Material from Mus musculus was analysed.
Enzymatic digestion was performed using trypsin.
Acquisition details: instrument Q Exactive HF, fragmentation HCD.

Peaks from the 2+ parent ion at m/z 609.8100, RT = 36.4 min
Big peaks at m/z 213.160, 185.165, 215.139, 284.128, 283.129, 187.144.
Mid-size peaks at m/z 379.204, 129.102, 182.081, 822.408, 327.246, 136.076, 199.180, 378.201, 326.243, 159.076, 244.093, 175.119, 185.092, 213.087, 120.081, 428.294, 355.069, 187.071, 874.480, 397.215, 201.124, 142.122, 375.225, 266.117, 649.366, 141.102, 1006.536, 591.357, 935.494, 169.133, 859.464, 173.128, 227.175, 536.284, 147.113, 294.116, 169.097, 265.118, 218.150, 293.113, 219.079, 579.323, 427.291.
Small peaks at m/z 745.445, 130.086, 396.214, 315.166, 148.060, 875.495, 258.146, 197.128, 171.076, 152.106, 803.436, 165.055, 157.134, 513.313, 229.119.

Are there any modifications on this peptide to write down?
None to report.

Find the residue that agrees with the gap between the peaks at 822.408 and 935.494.
The gap is 113.086, which matches leucine or isoleucine (L/I), residue mass 113.084.

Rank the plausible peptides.
DPAINEYLQR, probability 98%

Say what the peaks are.
y1 175.119
y4 579.323
y6 822.408
y7 935.494
y8 1006.536
b2 213.087
b3 284.128
b4 397.215
b3-18 266.117
b4-18 379.204
a2 185.092
imm(Y) 136.076

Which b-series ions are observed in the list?
b2, b3 and b4.

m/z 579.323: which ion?
m/z: 579.323 | Ion: y4 | Description: the last 4 residues (YLQR), charge 1+